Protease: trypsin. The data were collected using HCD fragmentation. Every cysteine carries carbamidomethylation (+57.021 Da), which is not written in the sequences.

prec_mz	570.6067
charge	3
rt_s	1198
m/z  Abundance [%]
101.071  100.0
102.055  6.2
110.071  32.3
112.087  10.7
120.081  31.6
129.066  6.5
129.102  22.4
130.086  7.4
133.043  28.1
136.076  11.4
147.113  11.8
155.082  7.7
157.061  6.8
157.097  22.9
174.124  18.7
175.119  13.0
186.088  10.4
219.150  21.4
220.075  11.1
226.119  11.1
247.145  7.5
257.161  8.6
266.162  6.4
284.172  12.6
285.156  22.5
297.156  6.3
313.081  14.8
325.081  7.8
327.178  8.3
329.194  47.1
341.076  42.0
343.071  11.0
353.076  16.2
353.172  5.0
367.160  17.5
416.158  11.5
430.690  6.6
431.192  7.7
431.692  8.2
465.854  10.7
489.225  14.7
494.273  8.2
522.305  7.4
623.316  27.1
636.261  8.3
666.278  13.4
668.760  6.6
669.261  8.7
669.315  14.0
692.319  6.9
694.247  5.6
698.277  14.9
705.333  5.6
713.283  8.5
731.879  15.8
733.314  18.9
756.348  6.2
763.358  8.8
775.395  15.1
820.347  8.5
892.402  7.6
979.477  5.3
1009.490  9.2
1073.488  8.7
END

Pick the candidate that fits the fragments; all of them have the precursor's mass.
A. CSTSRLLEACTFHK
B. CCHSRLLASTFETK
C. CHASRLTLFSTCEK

A fits best. b and y ions with a match: 9 for A, 2 for B and 2 for C.

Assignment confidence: 99%
Peaks accounted for: imm E 102.06, imm H 110.07, imm R-17 112.09, imm F 120.08, y1-18 129.10, y1-17 130.09, a1 133.04, y1 147.11, a2 220.08, y2-18 266.16, y2 284.17, b6(2+) 353.17, y5 692.32, b6 705.33, y12(2+) 731.88, y6 763.36, y13(2+) 775.40, y7 892.40